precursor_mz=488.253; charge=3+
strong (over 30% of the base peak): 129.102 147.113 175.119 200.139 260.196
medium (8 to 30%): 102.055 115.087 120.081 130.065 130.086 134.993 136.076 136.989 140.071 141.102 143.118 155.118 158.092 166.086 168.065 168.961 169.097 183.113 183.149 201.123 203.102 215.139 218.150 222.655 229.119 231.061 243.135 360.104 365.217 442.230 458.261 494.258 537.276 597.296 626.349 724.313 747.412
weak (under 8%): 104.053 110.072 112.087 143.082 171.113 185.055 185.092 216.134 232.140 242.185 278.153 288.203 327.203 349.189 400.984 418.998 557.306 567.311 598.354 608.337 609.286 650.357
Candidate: SKELPALDDEFAK (confident, 99%)
Modified residues: none | Intensity explained: 45% | Organism: Priestia megaterium | Residues the ladder does not order: S1-K2, E3-L4, P5-A6
Fragment ions:
102.055  imm E
120.081  imm F
129.102  y1-H2O
130.086  y1-NH3
147.113  y1
183.113  y3²⁺
200.139  y2-H2O
201.123  y2-NH3
216.134  b2
218.150  y2
360.104  int(DDE)
365.217  y3
458.261  b4
494.258  y4
598.354  a6
608.337  b6-H2O
609.286  y5
626.349  b6
724.313  y6

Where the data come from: The sample comes from Priestia megaterium NBRC 15308 = ATCC 14581. Sample conditions: strain: NBRC 15308 (ATCC 14581). Digestion: trypsin. Data were collected on Q Exactive.